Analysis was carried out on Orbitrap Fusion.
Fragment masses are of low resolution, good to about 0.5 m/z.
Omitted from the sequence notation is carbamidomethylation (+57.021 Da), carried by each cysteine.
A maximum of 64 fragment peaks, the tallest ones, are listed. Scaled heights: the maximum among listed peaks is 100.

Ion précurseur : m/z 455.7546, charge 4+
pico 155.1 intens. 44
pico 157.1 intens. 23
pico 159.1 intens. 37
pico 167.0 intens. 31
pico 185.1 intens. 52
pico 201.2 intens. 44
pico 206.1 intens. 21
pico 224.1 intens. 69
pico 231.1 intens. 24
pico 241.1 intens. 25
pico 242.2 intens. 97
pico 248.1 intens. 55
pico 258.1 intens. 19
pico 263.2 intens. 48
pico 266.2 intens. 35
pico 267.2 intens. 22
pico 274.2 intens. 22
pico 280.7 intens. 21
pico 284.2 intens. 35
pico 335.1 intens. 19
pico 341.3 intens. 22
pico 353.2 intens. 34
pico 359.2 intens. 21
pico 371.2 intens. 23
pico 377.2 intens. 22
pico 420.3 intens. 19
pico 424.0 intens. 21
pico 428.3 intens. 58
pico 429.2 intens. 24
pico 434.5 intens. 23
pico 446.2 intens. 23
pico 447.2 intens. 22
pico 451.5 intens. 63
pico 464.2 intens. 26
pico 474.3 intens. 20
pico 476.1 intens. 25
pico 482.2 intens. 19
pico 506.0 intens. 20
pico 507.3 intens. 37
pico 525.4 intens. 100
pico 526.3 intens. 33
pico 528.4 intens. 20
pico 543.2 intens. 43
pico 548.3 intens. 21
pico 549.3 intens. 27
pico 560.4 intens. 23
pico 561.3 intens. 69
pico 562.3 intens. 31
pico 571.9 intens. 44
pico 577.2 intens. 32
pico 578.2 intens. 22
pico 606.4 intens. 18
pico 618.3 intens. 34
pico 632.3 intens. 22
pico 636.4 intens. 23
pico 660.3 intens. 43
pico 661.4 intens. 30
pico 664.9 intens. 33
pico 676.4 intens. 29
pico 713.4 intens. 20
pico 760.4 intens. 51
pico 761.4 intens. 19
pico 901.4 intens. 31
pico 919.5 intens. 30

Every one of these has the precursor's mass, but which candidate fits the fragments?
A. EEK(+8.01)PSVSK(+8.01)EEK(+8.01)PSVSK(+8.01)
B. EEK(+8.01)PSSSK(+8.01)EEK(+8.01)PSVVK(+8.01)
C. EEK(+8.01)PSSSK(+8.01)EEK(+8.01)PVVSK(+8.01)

A: EEK(+8.01)PSVSK(+8.01)EEK(+8.01)PSVSK(+8.01). Number of matched b and y ions: 15 for A, 8 for B and 9 for C.

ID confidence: 0.99
Fragment assignments:
mz,ion
525.4,y5
242.2,y2
561.3,b5-H2O
428.3,y4
263.2,y5^2+
571.9,y10^2+
155.1,y1
660.3,b6-H2O
526.3,y5 isotope
664.9,y12^2+
901.4,b8
562.3,b5-H2O isotope
919.5,y8
241.1,b2-H2O
231.1,a2
341.3,y3
377.2,b3-H2O
474.3,b4-H2O
713.4,y13^2+
528.4,y9^2+